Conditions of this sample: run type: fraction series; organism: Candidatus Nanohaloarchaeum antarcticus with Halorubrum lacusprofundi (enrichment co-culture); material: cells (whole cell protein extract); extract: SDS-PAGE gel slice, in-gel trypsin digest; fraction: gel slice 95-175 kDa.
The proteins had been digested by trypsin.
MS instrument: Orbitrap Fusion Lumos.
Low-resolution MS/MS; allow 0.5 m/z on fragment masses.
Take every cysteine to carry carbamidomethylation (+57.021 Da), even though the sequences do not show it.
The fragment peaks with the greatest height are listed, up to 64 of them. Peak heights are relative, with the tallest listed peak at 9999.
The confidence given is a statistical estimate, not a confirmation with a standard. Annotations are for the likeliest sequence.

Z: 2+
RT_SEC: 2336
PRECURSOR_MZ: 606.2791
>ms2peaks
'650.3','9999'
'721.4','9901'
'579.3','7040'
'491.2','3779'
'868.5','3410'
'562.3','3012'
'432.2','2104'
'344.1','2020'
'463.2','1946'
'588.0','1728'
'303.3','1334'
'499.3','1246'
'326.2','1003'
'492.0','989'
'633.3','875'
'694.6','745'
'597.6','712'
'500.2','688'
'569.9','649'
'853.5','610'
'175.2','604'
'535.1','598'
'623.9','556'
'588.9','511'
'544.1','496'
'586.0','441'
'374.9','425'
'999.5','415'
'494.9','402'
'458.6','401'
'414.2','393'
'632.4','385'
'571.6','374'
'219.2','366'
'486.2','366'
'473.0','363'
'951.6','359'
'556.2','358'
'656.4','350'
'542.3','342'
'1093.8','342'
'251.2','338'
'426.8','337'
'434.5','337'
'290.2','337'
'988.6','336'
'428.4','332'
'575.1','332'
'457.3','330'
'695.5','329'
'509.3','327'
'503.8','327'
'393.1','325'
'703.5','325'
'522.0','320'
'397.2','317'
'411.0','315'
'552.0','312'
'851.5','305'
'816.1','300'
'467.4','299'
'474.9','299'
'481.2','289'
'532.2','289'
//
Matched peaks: 175.2 y1 +R | 303.3 y2 +Q | 432.2 y3 +E | 579.3 y4 +F | 650.3 y5 +A | 721.4 y6 +A | 868.5 y7 +F | 999.5 y8 +M | 344.1 b3 +[Gln->pyro-Glu]-QTM | 491.2 b4 +F | 562.3 b5 +A | 633.3 b6 +A | 414.2 y3-H2O | 632.4 y5-H2O | 851.5 y7-NH3 | 326.2 b3-H2O | 544.1 b5-H2O | 463.2 a4 | 492.0 b4 iso1
Suggested sequence: [Gln->pyro-Glu]-QTMFAAFEQR
Est. probability: 99%
Calculated monoisotopic mass: 1210.5441 Da
Precursor error: -0.4 ppm
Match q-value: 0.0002
Residues whose order the peaks leave open: Q1-T2